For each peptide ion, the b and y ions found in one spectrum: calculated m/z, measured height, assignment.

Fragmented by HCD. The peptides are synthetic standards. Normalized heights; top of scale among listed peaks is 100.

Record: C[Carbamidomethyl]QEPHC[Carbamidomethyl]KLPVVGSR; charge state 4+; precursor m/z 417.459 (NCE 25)
(175.12 8%) y1
(209.62 4%) y4^2+
(262.15 3%) y2
(289.10 8%) b2
(307.68 8%) y6^2+
(319.17 45%) y3
(326.63 1%) b5^2+
(351.83 2%) b8^3+
(384.18 17%) b9^3+
(384.88 1%) y10^3+
(417.20 15%) b10^3+
(417.23 29%) y11^3+
(418.14 11%) b3
(418.24 100%) y4
(450.22 2%) b11^3+
(460.25 1%) y12^3+
(470.69 5%) b7^2+
(508.29 7%) y9^2+
(517.31 8%) y5
(527.23 9%) b8^2+
(575.76 1%) b9^2+
(576.82 2%) y10^2+
(614.36 8%) y6
(625.29 7%) b10^2+
(625.35 1%) y11^2+
(652.25 1%) b5

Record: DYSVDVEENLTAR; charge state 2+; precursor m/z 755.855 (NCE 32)
(175.12 14%) y1
(246.16 11%) y2
(279.10 34%) b2
(347.20 14%) y3
(366.13 29%) b3
(460.29 5%) y4
(465.20 2%) b4
(573.29 1%) y10^2+
(574.33 18%) y5
(580.22 7%) b5
(703.37 26%) y6
(832.42 69%) y7
(931.48 37%) y8
(1046.51 100%) y9
(1145.58 22%) y10
(1232.61 23%) y11

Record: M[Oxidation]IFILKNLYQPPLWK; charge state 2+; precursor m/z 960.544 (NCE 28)
(147.11 5%) y1
(261.13 19%) b2
(333.19 19%) y2
(408.20 29%) b3
(521.28 18%) b4
(543.33 6%) y4
(634.36 8%) b5
(640.38 100%) y5
(768.44 10%) y6
(830.48 14%) y13^2+
(931.50 16%) y7
(1044.59 9%) y8
(1152.65 6%) b9
(1158.63 21%) y9
(1280.71 21%) b10
(1286.73 28%) y10
(1399.81 16%) y11

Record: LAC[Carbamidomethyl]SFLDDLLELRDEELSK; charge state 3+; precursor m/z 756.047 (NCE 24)
(147.11 3%) y1
(185.13 39%) b2
(234.14 4%) y2
(345.16 33%) b3
(347.23 3%) y3
(432.19 5%) b4
(495.27 3%) y8^2+
(559.79 4%) y9^2+
(579.26 5%) b5
(672.87 8%) y11^2+
(730.39 13%) y12^2+
(787.90 34%) y13^2+
(844.44 60%) y14^2+
(917.98 50%) y15^2+
(961.49 100%) y16^2+
(1041.51 84%) y17^2+
(1077.03 26%) y18^2+

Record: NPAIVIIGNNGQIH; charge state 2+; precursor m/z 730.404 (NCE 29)
(156.08 31%) y1
(212.10 90%) b2
(269.16 13%) y2
(283.14 100%) b3
(396.22 77%) b4
(397.22 10%) y3
(454.24 9%) y4
(495.29 69%) b5
(532.80 1%) y10^2+
(568.28 10%) y5
(608.38 31%) b6
(673.38 4%) y13^2+
(682.33 16%) y6
(721.46 4%) b7
(739.35 85%) y7
(778.48 2%) b8
(852.43 69%) y8
(965.52 71%) y9
(1064.58 89%) y10
(1177.67 30%) y11
(1248.71 7%) y12
(1304.73 2%) b13